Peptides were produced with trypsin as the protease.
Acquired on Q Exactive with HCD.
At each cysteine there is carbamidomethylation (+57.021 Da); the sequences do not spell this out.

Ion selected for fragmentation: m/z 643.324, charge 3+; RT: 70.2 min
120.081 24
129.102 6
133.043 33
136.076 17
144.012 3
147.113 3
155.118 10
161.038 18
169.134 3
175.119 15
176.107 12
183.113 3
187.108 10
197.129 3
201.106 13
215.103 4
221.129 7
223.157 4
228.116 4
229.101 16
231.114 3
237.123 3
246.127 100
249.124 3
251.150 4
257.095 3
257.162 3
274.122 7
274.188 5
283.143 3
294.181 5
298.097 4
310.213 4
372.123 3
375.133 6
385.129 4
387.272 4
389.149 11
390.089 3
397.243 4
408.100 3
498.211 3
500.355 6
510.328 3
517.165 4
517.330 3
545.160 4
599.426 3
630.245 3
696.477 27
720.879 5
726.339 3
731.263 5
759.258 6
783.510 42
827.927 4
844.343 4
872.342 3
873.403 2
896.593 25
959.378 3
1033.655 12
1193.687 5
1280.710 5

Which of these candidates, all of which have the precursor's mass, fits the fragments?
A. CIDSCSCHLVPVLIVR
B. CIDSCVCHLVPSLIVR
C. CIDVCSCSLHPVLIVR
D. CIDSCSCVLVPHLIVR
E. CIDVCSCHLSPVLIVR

(E)

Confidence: confident
Peak annotations:
a1	133.04
PV-CO internal	169.13
y1	175.12
DV-CO internal	187.11
PV internal	197.13
DV internal	215.10
HL-CO internal	223.16
a2	246.13
HL internal	251.15
y2-NH3	257.16
b2	274.12
y2	274.19
CH internal	298.10
PVL internal	310.21
DVC internal	375.13
SCH internal	385.13
y3	387.27
b3	389.15
CSC-H2O internal	390.09
LSPV internal	397.24
CSC internal	408.10
SCHL internal	498.21
y4	500.36
y9²⁺	517.33
CSCH internal	545.16
y5	599.43
b5-H2O	630.25
y6	696.48
y12²⁺	720.88
y7	783.51
y14²⁺	827.93
y8	896.59
y9	1033.66
y10	1193.69
y11	1280.71